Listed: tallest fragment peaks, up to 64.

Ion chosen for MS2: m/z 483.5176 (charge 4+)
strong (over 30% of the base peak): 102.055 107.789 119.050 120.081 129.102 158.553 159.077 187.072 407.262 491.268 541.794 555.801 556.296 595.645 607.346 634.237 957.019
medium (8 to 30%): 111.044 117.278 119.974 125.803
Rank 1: KVEERELPELTAEFIK
Match confidence: good, 90%
Molecular formula: C87H143N21O28
Calculated monoisotopic mass: 1930.0411 Da
Mass error: +0.1 ppm
Intensity explained: 41%
Bonds covered: 5 of 15
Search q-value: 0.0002
Source protein: Trigger factor (tig, P0A851)
Position in protein: 239-254
Measured neutral mass: 1930.041 Da
Fragment annotation: 102.06 = imm E, 120.08 = imm F, 129.10 = y1-H2O, 407.26 = y3, 491.27 = b8 2+, 555.80 = b9 2+, 595.65 = b15 3+, 607.35 = y5

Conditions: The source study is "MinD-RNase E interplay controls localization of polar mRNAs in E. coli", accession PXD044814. The sample under study is from Escherichia coli. The study asks which proteins localize E. coli mRNAs to the cell poles. Polar transcripts tagged with MS2 binding sites, or an untagged binding-site control, were expressed in a minicell-producing strain. Proteins bound to MS2-GFP were pulled down from purified minicells with anti-GFP and identified by LC-MS/MS. Recorded for this sample: strain: chi1488 (minicell-producing); material: minicells (cell poles); extract: anti-GFP pull-down of MS2-GFP-bound RNA, on-bead tryptic digest. The protease used was trypsin. The measurements were made on Q Exactive Plus. Charge deconvolution was applied to those fragments whose charge was readable.